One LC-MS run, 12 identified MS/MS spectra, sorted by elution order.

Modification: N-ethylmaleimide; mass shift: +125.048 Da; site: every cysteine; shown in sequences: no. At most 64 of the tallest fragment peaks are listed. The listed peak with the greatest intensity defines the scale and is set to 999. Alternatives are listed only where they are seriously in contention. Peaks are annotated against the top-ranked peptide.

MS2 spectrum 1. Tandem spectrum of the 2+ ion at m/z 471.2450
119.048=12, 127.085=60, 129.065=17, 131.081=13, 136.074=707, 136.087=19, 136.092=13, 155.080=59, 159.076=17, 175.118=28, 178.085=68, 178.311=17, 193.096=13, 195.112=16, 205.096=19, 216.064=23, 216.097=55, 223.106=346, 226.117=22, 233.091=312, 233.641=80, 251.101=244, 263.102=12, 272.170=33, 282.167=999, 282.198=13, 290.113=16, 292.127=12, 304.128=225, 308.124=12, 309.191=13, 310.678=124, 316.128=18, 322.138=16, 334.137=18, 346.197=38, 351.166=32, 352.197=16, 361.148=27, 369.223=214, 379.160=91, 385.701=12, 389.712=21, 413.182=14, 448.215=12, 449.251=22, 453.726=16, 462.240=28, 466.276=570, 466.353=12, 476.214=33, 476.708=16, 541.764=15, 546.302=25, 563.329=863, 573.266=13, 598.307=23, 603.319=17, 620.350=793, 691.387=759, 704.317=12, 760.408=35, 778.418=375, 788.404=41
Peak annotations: 175.118 = y1, 272.170 = y2, 369.223 = y3, 466.276 = y4, 233.641 = y4(2+), 563.329 = y5, 282.167 = y5(2+), 620.350 = y6, 310.678 = y6(2+), 691.387 = y7, 346.197 = y7(2+), 778.418 = y8, 389.712 = y8(2+), 251.101 = b2, 322.138 = b3, 379.160 = b4, 476.214 = b5, 573.266 = b6, 352.197 = y3-NH3, 449.251 = y4-NH3, 546.302 = y5-NH3, 603.319 = y6-NH3, 760.408 = y8-H2O, 233.091 = b2-H2O, 304.128 = b3-H2O, 361.148 = b4-H2O, 223.106 = a2, 351.166 = a4, 448.215 = a5, 462.240 = precursor-H2O(2+), 127.085 = GP-CO internal, 129.065 = AG internal, 131.081 = SA-CO internal, 155.080 = GP internal, 159.076 = SA internal, 195.112 = PP internal, 216.097 = SAG internal, 226.117 = AGP internal, 136.074 = imm Y
ID: YSAGPPPPR
Estimated confidence: 0.99

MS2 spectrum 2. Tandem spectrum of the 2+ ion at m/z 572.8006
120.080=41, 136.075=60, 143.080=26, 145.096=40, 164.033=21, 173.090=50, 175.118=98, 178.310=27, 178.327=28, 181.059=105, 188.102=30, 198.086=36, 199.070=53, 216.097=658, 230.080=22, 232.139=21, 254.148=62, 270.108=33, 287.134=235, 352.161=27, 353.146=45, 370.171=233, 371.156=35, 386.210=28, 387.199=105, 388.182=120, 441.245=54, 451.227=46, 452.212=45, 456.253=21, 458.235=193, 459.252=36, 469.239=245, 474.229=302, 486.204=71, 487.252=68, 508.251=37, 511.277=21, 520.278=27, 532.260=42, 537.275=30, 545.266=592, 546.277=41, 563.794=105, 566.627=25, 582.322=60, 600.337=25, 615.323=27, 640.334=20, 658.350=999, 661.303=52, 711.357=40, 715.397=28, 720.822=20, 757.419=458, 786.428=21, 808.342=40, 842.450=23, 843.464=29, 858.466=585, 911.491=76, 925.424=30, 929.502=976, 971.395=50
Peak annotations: 175.118 = y1, 387.199 = y3, 474.229 = y4, 545.266 = y5, 658.350 = y6, 757.419 = y7, 858.466 = y8, 929.502 = y9, 216.097 = b2, 287.134 = b3, 388.182 = b4, 487.252 = b5, 600.337 = b6, 640.334 = y6-H2O, 911.491 = y9-H2O, 456.253 = y9-H2O(2+), 520.278 = y10-H2O(2+), 198.086 = b2-H2O, 199.070 = b2-NH3, 270.108 = b3-NH3, 370.171 = b4-H2O, 371.156 = b4-NH3, 469.239 = b5-H2O, 582.322 = b6-H2O, 188.102 = a2, 459.252 = a5, 563.794 = precursor-H2O(2+), 145.096 = AT-CO internal, 173.090 = AT internal
ID: SQATVIASPDR
Estimated confidence: 0.99

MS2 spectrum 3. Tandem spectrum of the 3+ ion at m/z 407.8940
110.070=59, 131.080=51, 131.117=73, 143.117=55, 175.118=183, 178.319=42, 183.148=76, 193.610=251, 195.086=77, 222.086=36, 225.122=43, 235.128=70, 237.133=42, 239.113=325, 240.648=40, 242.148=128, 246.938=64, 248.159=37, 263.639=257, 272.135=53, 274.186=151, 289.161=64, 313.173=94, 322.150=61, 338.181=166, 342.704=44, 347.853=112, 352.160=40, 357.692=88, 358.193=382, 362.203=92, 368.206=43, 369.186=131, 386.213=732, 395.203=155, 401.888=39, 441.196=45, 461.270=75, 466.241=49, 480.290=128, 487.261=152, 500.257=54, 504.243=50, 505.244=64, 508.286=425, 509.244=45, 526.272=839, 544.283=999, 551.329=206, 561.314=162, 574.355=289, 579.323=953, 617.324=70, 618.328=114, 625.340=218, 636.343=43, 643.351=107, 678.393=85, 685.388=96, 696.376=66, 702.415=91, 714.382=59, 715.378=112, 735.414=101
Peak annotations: 175.118 = y1, 289.161 = y2, 386.213 = y3, 193.610 = y3(2+), 487.261 = y4, 544.283 = y5, 643.351 = y6, 714.382 = y7, 239.113 = b2, 338.181 = b3, 395.203 = b4, 508.286 = b5, 579.323 = b6, 678.393 = b7, 735.414 = b8, 368.206 = b8(2+), 272.135 = y2-NH3, 369.186 = y3-NH3, 235.128 = y4-H2O(2+), 526.272 = y5-H2O, 263.639 = y5-H2O(2+), 625.340 = y6-H2O, 313.173 = y6-H2O(2+), 696.376 = y7-H2O, 561.314 = b6-H2O, 480.290 = a5, 551.329 = a6, 401.888 = precursor-H2O(3+), 237.133 = HV internal, 242.148 = GLA internal, 110.070 = imm H
ID: THVGLAVGTPNR
Estimated confidence: 0.99

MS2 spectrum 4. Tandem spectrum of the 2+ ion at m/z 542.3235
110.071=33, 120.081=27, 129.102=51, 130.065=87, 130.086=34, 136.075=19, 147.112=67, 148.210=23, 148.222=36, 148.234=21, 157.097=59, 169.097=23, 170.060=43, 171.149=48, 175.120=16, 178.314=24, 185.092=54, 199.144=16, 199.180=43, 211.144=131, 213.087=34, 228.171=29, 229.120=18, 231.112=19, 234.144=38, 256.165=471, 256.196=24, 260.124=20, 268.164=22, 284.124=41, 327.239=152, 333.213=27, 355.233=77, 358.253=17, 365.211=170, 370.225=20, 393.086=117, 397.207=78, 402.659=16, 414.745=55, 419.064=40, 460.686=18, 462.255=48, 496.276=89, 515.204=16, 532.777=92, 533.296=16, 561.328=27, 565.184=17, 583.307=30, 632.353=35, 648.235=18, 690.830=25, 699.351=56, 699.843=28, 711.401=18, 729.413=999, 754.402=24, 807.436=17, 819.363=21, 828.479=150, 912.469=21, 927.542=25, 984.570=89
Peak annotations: 147.112 = y1, 234.144 = y2, 333.213 = y3, 462.255 = y4, 561.328 = y5, 632.353 = y6, 729.413 = y7, 365.211 = y7(2+), 828.479 = y8, 414.745 = y8(2+), 927.542 = y9, 984.570 = y10, 157.097 = b2, 256.165 = b3, 355.233 = b4, 130.086 = y1-NH3, 711.401 = y7-H2O, 129.102 = a2, 228.171 = a3, 327.239 = a4, 169.097 = PA internal, 171.149 = VV-CO internal, 199.144 = VV internal, 229.120 = VE internal, 268.164 = VPA internal, 397.207 = PAVE internal, 496.276 = PAVEV internal, 583.307 = PAVEVS internal
ID: VGVVPAVEVSK
Estimated confidence: 0.99

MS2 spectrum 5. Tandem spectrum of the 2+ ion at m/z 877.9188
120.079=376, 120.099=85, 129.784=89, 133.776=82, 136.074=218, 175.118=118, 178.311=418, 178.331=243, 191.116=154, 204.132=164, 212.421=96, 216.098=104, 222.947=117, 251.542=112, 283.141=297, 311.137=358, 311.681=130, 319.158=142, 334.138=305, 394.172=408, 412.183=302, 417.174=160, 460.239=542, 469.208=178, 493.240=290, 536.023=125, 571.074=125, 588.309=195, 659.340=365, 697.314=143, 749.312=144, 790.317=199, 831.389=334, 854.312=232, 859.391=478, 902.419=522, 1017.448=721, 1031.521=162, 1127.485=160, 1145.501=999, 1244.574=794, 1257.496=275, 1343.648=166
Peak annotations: 175.118 = y1, 588.309 = y6, 659.340 = y7, 831.389 = y9, 902.419 = y10, 1017.448 = y11, 1145.501 = y12, 1244.574 = y13, 1343.648 = y14, 311.137 = b2, 412.183 = b3, 1127.485 = y12-H2O, 394.172 = b3-H2O, 493.240 = b4-H2O, 283.141 = a2, 120.079 = imm F, 136.074 = imm Y
ID: FYTVVQDAGDAGAGVER
Estimated confidence: 0.99

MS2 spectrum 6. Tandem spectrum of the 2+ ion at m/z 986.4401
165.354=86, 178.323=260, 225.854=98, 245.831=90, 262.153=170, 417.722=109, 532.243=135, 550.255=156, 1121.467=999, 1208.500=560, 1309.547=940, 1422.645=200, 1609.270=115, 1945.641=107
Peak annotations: 262.153 = y2, 1121.467 = y11, 1208.500 = y12, 1309.547 = y13, 1422.645 = y14, 550.255 = b5, 532.243 = b5-H2O
ID: YDLSAITSPSSDSSSPDSR
Estimated confidence: 0.90

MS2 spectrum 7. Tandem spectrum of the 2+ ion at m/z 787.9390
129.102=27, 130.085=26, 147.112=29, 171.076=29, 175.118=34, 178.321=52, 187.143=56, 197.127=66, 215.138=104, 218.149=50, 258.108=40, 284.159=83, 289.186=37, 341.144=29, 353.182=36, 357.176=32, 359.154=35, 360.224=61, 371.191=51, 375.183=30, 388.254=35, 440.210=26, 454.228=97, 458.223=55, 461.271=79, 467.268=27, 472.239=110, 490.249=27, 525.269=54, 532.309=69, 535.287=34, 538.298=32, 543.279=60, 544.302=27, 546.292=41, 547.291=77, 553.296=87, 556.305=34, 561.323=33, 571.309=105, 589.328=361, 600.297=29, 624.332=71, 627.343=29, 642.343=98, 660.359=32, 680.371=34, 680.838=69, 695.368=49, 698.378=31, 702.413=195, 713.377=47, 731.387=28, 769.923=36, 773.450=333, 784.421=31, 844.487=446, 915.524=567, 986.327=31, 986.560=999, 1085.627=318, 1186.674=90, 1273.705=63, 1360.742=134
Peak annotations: 147.112 = y1, 218.149 = y2, 289.186 = y3, 360.224 = y4, 461.271 = y5, 532.309 = y6, 702.413 = y8, 773.450 = y9, 844.487 = y10, 915.524 = y11, 1085.627 = y13, 1186.674 = y14, 1273.705 = y15, 1360.742 = y16, 215.138 = b2, 490.249 = b5, 660.359 = b7, 731.387 = b8, 986.560 = b11, 129.102 = y1-H2O, 130.085 = y1-NH3, 197.127 = b2-H2O, 284.159 = b3-H2O, 371.191 = b4-H2O, 472.239 = b5-H2O, 571.309 = b6-H2O, 642.343 = b7-H2O, 713.377 = b8-H2O, 784.421 = b9-H2O, 187.143 = a2
ID: LTSSTVAAAALGATAAAK
Estimated confidence: 0.99

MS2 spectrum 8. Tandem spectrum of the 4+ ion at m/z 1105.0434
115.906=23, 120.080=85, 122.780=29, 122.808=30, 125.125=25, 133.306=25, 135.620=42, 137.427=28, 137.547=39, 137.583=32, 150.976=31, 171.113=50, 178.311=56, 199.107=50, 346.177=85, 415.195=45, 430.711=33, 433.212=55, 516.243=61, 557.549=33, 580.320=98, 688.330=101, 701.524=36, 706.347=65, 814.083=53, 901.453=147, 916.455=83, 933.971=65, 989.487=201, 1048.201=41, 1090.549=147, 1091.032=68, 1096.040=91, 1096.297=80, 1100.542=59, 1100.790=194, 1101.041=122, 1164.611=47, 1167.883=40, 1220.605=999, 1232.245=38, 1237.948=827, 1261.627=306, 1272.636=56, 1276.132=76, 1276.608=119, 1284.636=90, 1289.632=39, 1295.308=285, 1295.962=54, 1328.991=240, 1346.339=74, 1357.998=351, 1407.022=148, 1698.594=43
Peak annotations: 580.320 = y5, 901.453 = y8, 1276.608 = y11, 1090.549 = y19(2+), 1220.605 = y21(2+), 1284.636 = y22(2+), 1237.948 = y33(3+), 1261.627 = y34(3+), 1295.308 = y35(3+), 1328.991 = y36(3+), 1357.998 = y37(3+), 1407.022 = y38(3+), 199.107 = b2, 346.177 = b3, 433.212 = b4, 706.347 = b7, 989.487 = b19(2+), 1289.632 = b24(2+), 1276.132 = y22-NH3(2+), 415.195 = b4-H2O, 516.243 = b5-H2O, 688.330 = b7-H2O, 916.455 = b18-H2O(2+), 171.113 = a2, 1100.542 = precursor-H2O(4+), 1100.790 = precursor-NH3(4+), 120.080 = imm F, 1101.041 = precursor-NH3(4+) isotope
ID: TPFSTTAPLNRPSYASSAQPYPSRPPQLQPYDSYAPPPNR
Estimated confidence: 0.90

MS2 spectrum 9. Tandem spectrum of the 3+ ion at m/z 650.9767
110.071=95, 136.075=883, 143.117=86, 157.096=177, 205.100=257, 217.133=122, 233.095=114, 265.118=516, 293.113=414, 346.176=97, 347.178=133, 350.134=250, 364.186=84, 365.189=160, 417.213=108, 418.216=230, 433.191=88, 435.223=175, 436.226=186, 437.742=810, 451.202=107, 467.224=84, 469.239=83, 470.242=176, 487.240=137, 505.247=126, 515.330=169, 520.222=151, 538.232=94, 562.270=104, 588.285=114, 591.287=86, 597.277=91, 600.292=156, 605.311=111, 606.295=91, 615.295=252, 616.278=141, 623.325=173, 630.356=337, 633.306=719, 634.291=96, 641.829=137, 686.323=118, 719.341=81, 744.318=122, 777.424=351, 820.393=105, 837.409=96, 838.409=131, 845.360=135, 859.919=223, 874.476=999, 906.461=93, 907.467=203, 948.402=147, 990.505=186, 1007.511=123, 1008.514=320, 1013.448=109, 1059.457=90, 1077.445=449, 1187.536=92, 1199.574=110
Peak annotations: 515.330 = y4, 630.356 = y5, 777.424 = y6, 874.476 = y7, 437.742 = y7(2+), 859.919 = y15(2+), 233.095 = b2, 597.277 = b6, 744.318 = b7, 948.402 = b9, 1077.445 = b10, 1013.448 = b10-CH4SO, 205.100 = a2, 365.189 = VGHA internal, 110.071 = imm H
ID: TMVGHAM(ox)FGEPFDVQLR
Estimated confidence: 0.99

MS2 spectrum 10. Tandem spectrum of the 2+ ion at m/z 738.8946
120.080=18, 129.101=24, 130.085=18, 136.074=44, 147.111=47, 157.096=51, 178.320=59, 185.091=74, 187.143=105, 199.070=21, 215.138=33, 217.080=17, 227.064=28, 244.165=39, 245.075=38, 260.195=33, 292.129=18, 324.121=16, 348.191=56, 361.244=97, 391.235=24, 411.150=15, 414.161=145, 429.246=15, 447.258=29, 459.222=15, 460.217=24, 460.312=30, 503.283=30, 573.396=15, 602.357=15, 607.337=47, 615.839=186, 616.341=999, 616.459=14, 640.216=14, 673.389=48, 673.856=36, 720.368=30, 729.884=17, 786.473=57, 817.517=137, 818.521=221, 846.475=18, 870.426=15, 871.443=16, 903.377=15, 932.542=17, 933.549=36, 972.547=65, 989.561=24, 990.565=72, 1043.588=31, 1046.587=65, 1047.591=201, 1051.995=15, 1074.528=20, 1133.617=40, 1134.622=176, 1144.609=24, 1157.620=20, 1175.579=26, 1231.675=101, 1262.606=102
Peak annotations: 147.111 = y1, 503.283 = y4, 602.357 = y5, 673.389 = y6, 786.473 = y7, 972.547 = y8, 1043.588 = y9, 1157.620 = y10, 157.096 = b2, 130.085 = y1-NH3, 129.101 = a2, 729.884 = precursor-H2O(2+), 136.074 = imm Y
ID: VGYNAWIAVVQEK
Estimated confidence: 0.90
Probably co-isolated: EDPSGGDPFLVTLK/2 at m/z 737.87, with 245.075 = b2, 260.195 = y2, 361.244 = y3, 460.312 = y4, 573.396 = y5, 817.517 = y7, 932.542 = y8, 989.561 = y9, 1046.587 = y10, 1133.617 = y11

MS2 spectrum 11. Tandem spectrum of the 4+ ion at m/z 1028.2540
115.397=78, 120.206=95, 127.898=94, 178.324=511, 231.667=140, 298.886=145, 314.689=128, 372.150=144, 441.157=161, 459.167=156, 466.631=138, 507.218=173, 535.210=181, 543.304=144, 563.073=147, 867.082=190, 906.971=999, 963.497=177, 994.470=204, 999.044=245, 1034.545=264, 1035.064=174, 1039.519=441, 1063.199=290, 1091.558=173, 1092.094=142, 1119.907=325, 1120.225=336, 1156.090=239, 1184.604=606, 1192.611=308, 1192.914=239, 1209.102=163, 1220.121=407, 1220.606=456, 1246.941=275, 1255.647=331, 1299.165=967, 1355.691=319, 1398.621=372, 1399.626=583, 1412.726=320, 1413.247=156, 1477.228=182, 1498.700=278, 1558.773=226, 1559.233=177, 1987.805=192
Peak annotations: 906.971 = y15(2+), 963.497 = y16(2+), 999.044 = y17(2+), 1034.545 = y18(2+), 1091.558 = y19(2+), 1156.090 = y20(2+), 1184.604 = y21(2+), 1220.121 = y22(2+), 1255.647 = y23(2+), 1299.165 = y24(2+), 1355.691 = y25(2+), 1412.726 = y26(2+), 1477.228 = y27(2+), 1558.773 = y28(2+), 1039.519 = y28(3+), 1063.199 = y29(3+), 1119.907 = y31(3+), 1192.611 = y33(3+), 1246.941 = y34(3+), 372.150 = b4, 535.210 = b5, 994.470 = b10, 543.304 = y9-NH3(2+), 507.218 = a5
ID: EGGQYFAGLAYENISAAGENAALPHYEPSPYRPTLISR
Estimated confidence: 0.90

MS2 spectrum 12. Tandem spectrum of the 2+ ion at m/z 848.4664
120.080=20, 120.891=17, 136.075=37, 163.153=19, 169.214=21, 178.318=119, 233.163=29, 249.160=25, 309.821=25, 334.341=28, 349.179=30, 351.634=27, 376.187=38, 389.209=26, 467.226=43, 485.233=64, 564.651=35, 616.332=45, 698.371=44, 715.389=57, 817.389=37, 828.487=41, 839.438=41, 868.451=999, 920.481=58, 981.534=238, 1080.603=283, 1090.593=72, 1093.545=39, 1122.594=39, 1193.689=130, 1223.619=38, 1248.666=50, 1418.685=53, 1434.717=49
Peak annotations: 349.179 = y3, 868.451 = y8, 981.534 = y9, 1080.603 = y10, 1193.689 = y11, 616.332 = b6, 715.389 = b7, 828.487 = b8, 485.233 = b5-H2O, 698.371 = b7-NH3
ID: NSTSLIVLPPLPDSSR
Estimated confidence: 0.90

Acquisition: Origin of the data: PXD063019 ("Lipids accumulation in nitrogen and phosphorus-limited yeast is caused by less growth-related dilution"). Species in the dataset: Yarrowia lipolytica and Rhodotorula toruloides. Recorded for this sample: strain: IFO0880; material: cells; method: label-free data-dependent acquisition, Orbitrap Fusion Lumos. Protease: trypsin. Fragmentation | HCD.